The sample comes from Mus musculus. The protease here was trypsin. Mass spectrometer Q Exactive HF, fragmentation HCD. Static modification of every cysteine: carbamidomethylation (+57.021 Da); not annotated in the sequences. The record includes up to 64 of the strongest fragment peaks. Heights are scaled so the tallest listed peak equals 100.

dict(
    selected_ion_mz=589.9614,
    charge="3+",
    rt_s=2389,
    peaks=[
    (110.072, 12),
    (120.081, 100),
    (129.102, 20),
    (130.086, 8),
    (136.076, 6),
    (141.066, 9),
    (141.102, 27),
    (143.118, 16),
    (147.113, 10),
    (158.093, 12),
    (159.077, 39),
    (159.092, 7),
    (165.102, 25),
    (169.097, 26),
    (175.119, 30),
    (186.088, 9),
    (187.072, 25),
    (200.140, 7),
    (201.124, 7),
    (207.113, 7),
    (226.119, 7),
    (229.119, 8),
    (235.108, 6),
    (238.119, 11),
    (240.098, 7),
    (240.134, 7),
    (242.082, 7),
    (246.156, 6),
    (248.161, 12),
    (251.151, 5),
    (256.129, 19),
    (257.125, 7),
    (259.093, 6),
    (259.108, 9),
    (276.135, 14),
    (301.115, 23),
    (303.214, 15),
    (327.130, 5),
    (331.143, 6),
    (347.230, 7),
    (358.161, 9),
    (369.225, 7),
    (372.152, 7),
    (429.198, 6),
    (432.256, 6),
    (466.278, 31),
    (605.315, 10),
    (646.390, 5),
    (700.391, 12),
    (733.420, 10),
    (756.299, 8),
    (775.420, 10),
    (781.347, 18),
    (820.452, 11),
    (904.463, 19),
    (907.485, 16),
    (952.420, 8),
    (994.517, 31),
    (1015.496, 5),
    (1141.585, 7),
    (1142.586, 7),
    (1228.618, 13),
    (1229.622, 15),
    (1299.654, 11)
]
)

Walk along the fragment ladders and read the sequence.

In neutral form, the 3+ precursor at m/z 589.9614 has a mass of 1766.862 Da.

y ladder as read from the C-terminus, with water plus a proton (19.018) as the base:
y1 175.119: +156.101 = R
y2 303.214: +128.095 = K
y3 432.256: +129.042 = E
y5 646.390: +214.134 = a gap that may be L/I + T (this step gives no order)
y6 733.420: +87.030 = S
y7 820.452: +87.032 = S
y8 907.485: +87.033 = S
y9 994.517: +87.032 = S
y10 1141.585: +147.068 = F
y11 1228.618: +87.033 = S
y12 1299.654: +71.036 = A
MH+ minus the last y ion: 468.22 = residues not identified by this step

From a start of one proton (1.007), the b ions read from the N-terminal end:
b 187.072: +186.065 = a gap that may be W, or A + D, or E + G (this step gives no order)
b 301.115: +114.043 = N
b 372.152: +71.037 = A

b 372.152 plus y 1299.654 differs from the neutral mass plus two protons by 97.07 = P

Sequence with mass gaps: (186.065 Da)NAPASFSSSS(214.134 Da)EKR.

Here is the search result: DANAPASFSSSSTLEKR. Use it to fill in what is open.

The gap of 186.065 is DA, calculated 186.064.
The gap of 214.134 is TL, calculated 214.132.
Whole peptide: calculated 1766.844 Da, measured 1766.862.

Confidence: probable
Peak annotations: immonium F (120.081), int AP-CO (141.102), y(1)-NH3 (158.093), a(2) (159.077), int AP (169.097), y(1) (175.119), int AN (186.088), b(2) (187.072), int SF-CO (207.113), int SF (235.108), int PAS-H2O (238.119), int APA (240.134), int PAS (256.129), int ANA (257.125), b(3) (301.115), y(2) (303.214), b(4) (372.152), y(3) (432.256), y(5) (646.390), y(6) (733.420), y(7) (820.452), y(8) (907.485), y(9) (994.517), y(10) (1141.585), y(10) 13C (1142.586), y(11) (1228.618), y(11) 13C (1229.622), y(12) (1299.654)